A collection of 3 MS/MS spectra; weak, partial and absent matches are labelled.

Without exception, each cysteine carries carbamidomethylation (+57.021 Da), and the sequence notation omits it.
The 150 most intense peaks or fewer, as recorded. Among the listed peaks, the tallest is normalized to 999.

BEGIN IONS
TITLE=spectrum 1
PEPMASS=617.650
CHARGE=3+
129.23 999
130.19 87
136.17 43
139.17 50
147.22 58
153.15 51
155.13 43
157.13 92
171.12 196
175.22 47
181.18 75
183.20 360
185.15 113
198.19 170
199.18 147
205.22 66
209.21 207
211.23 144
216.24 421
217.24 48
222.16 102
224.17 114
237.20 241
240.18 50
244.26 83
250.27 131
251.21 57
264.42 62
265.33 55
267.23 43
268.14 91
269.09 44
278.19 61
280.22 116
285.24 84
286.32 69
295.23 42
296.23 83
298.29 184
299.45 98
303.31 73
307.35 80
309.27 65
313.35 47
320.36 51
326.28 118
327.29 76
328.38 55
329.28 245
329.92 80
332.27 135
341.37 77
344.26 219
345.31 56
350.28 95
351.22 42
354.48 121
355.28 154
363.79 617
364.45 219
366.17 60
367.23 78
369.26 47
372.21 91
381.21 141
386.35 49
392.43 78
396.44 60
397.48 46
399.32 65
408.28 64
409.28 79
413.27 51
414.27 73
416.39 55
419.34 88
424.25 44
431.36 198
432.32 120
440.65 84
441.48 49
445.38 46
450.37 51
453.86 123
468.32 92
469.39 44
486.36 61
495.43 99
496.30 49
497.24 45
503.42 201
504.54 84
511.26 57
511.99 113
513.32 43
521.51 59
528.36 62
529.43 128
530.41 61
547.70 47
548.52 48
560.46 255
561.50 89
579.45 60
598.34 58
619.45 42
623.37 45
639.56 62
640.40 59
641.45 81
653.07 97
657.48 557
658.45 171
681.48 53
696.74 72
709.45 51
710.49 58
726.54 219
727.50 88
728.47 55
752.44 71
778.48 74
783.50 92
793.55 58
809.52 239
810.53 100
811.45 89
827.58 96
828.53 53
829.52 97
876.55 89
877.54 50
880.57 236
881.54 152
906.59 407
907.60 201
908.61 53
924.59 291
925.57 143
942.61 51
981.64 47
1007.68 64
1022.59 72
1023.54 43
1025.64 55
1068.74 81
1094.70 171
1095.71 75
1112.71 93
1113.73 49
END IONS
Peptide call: SKQSPISTPTS[Phospho]PGSLRK
Probability correct: 0.95
Assigned peaks:
147.22: y1
303.31: y2
416.39: y3
503.42: y4
560.46: y5
657.48: y6
329.28: y6++
1022.59: y9
511.99: y9++
216.24: b2
344.26: b3
431.36: b4
528.36: b5
641.45: b6
829.52: b8
129.23: y1-H2O
285.24: y2-H2O
726.54: y7-H3PO4
363.79: y7-H3PO4++
827.58: y8-H3PO4
924.59: y9-H3PO4
1025.64: y10-H3PO4
1112.71: y11-H3PO4
198.19: b2-H2O
326.28: b3-H2O
504.54: y4 M+1
561.50: y5 M+1
658.45: y6 M+1
727.50: y7-H3PO4 M+1
828.53: y8-H3PO4 M+1
1023.54: y9 M+1
1113.73: y11-H3PO4 M+1

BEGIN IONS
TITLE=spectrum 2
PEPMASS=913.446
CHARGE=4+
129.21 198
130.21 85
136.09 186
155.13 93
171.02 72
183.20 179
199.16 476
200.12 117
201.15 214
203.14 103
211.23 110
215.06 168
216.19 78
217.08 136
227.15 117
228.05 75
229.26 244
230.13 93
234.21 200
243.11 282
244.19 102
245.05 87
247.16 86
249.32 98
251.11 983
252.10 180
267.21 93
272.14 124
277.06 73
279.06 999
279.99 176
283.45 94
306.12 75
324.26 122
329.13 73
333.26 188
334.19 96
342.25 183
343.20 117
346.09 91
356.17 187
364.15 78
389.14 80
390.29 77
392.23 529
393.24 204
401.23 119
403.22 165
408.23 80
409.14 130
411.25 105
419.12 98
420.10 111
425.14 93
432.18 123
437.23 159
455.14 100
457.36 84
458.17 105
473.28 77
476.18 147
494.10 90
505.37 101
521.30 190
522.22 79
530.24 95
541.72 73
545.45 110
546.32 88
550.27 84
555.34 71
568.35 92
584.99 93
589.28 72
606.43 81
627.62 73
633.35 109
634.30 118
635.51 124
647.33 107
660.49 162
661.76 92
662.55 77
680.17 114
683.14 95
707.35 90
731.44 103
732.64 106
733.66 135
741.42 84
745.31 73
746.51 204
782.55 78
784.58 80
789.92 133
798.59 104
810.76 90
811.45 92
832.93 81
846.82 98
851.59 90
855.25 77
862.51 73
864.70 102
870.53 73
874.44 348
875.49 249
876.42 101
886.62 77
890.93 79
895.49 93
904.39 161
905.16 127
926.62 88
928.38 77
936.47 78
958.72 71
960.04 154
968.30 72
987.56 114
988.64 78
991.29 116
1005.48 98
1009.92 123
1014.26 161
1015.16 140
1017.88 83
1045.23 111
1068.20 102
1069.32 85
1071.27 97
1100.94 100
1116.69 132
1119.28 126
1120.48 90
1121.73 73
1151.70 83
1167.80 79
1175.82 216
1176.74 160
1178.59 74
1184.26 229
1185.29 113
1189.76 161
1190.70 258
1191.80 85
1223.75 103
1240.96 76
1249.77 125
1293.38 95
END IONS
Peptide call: DYIIEVMDSSMPLIGEHVEEDKQ[Deamidated]LM[Oxidation]ADLVVSK
Probability correct: 0.60
Competing matches: DYIIEVMDSSMPLIGEHVEEDKQLM[Oxidation]ADLVVSK as its M+1 isotope (0.25)
The extra dalton could be deamidation or an isotope peak.
Assigned peaks, assuming the first:
234.21: y2
333.26: y3
432.18: y4
545.45: y5
660.49: y6
731.44: y7
1184.26: y21++
1249.77: y22++
1293.38: y23++
279.06: b2
392.23: b3
505.37: b4
634.30: b5
251.11: a2
364.15: a3
136.09: imm. Y

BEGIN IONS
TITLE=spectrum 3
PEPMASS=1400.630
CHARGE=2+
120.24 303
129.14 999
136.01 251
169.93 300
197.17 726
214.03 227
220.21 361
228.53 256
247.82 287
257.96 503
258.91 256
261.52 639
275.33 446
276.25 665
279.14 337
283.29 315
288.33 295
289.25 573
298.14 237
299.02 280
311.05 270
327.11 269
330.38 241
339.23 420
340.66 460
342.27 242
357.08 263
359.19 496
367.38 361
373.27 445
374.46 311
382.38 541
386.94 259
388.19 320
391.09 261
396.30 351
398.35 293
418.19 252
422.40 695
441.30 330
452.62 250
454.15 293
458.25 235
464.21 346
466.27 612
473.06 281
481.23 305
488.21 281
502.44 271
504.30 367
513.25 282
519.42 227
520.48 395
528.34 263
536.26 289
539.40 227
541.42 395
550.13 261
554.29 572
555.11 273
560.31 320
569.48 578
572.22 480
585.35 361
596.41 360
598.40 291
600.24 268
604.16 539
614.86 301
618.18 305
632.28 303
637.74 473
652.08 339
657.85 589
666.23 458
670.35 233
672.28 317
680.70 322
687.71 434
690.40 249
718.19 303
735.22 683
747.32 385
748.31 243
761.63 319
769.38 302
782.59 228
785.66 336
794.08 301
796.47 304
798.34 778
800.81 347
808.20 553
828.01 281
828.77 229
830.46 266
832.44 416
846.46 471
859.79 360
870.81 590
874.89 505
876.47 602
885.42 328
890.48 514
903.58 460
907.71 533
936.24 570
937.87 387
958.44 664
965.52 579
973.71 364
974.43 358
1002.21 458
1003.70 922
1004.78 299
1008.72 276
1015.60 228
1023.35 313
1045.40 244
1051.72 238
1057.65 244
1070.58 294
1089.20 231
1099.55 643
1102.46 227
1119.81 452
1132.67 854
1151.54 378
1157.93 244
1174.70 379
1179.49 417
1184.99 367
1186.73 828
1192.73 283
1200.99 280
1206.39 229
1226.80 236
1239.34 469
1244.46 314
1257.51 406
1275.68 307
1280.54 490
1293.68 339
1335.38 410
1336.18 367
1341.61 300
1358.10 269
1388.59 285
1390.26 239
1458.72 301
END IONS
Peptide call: KIGSMDELEEGESYVCSSDNFFKK as its M+1 isotope
Probability correct: 0.90
Assigned peaks:
275.33: y2
422.40: y3
569.48: y4
885.42: y7
1003.70: b9
1132.67: y9 or b10
120.24: imm. F
1004.78: b9 M+1

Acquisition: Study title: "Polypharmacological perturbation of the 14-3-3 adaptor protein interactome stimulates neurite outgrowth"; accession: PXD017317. Organism(s): Rattus norvegicus. E18 rat cortical neurons (7 DIV) lysed; GST-14-3-3ε WT or K49E pull-down with FC-A, FC-NCPC or ethanol; acid elution, tryptic digestion, StageTip desalting; nanoLC Orbitrap Fusion DDA, HCD, ion-trap MS2. The protein sample was treated with trypsin for digestion. Instrument | Orbitrap Fusion. MS2 resolution: low (0.5 m/z tolerance).